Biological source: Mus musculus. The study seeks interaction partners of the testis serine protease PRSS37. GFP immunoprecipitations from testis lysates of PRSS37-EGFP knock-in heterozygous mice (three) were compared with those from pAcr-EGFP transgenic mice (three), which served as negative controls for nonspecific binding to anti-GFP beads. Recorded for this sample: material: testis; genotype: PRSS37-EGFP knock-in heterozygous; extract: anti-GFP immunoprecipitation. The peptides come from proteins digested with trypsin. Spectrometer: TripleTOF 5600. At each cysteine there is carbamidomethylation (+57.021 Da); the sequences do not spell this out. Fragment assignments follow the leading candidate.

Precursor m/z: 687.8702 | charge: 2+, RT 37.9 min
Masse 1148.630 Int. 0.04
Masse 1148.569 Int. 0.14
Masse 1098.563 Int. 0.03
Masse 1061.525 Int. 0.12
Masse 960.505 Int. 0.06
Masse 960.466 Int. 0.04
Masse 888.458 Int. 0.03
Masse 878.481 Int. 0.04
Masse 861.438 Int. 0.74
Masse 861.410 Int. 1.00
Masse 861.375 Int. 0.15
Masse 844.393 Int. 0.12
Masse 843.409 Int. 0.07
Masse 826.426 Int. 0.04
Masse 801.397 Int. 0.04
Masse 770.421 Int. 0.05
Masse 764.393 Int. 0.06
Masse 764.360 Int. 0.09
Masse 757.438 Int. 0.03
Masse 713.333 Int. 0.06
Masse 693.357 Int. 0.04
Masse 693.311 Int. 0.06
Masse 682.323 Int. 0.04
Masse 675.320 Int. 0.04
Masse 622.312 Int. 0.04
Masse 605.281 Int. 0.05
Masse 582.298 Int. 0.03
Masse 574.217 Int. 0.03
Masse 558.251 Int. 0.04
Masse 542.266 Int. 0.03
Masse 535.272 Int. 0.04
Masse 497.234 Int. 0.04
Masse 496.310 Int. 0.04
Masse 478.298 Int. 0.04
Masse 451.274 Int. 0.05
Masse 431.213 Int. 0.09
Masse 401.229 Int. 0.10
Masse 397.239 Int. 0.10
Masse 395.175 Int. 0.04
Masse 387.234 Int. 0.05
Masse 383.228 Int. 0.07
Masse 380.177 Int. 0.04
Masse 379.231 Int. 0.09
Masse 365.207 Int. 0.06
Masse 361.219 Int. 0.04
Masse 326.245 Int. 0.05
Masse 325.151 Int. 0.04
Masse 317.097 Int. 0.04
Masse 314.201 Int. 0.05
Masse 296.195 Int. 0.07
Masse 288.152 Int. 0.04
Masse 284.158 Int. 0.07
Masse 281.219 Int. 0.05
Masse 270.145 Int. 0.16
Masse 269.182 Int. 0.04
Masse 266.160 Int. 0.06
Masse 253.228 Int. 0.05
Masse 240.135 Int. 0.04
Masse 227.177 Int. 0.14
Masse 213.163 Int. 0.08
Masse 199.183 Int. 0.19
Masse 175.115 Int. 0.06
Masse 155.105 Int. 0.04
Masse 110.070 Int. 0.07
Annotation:
  199.183 a2
  227.177 b2
  240.135 int PAA
  296.195 b3-H2O
  397.239 b4-H2O
  431.213 y8(2+)
  496.310 b5-H2O
  535.272 y4
  605.281 y5-NH3
  675.320 y6-H2O
  764.360 y7
  843.409 y8-H2O
  844.393 y8-NH3
  861.438 y8
  960.505 y9
  1061.525 y10
  1148.569 y11
Putative IDs: {"LLSTVPAASSCLR": 0.99}
Modified residues: only the fixed ones | Molecular formula: C58H103N17O19S | Monoisotopic mass: 1373.7337 Da | Precursor mass error: -5.7 ppm | Intensity explained: 38% | Bond coverage: 6 of 12 | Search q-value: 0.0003 | Source protein: HECT domain E3 ubiquitin protein ligase 4 (Hectd4, E9Q2E4) | Position in protein: 871-883 | Organism: Mus musculus | Neutral mass: 1373.726 Da | Residues the ladder does not order: A7-S9, S10-R13